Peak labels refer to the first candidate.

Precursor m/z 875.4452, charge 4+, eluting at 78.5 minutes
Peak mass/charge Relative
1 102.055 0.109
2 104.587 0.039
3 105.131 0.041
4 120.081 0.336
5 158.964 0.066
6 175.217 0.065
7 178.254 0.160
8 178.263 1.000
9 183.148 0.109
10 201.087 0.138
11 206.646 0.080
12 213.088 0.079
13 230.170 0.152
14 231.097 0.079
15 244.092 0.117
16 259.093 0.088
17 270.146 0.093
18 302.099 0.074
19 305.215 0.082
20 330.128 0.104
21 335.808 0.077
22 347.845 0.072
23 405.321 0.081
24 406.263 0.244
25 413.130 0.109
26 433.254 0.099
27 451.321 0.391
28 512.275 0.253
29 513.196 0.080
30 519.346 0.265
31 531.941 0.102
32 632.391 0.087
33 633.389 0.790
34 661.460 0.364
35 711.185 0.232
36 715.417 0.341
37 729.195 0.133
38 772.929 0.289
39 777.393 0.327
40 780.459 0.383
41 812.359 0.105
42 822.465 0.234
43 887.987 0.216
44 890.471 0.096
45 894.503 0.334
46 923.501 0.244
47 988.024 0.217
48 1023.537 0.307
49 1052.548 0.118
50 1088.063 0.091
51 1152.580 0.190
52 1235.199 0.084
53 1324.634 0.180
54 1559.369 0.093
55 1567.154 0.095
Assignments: 451.32 -> y1, 661.46 -> y3, 715.42 -> y9^2, 772.93 -> y10^2, 822.47 -> y11^2, 887.99 -> y12^2, 923.50 -> y13^2, 988.02 -> y14^2, 1052.55 -> y15^2, 1088.06 -> y16^2, 406.26 -> b1, 519.35 -> b2, 633.39 -> b3, 780.46 -> b4, 894.50 -> b5, 1023.54 -> b6, 1152.58 -> b7, 1324.63 -> b9, 201.09 -> internal AE, 231.10 -> internal EE-CO, 244.09 -> internal NE, 259.09 -> internal EE, 302.10 -> internal EGD, 330.13 -> internal AEE, 102.06 -> imm. E, 120.08 -> imm. F, 305.22 -> whole tag
Peptide candidates:
  (+304.21)-TLNFNEEGDAEEAMVDNW(+15.99)RPAQPLK(+304.21) [likely]
  (+304.21)-TLNFNEEGDAEEAM(+15.99)VDNWRPAQPLK(+304.21) [long shot]
  (+304.21)-TLNFNEEGDAEEAMVDNWRP(+15.99)AQPLK(+304.21) [long shot]
The doubt is over which residue is modified.
Species: Mus musculus

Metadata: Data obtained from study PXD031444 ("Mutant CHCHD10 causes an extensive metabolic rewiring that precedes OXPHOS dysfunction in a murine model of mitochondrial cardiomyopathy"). This sample is of Mus musculus origin. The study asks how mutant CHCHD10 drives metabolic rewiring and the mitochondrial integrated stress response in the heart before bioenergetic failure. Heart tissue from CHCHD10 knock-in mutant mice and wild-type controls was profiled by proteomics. Experimental condition: material: heart. The peptides come from proteins digested with trypsin. The peptide ions were fragmented by HCD; the mass spectrometer was Orbitrap Fusion Lumos.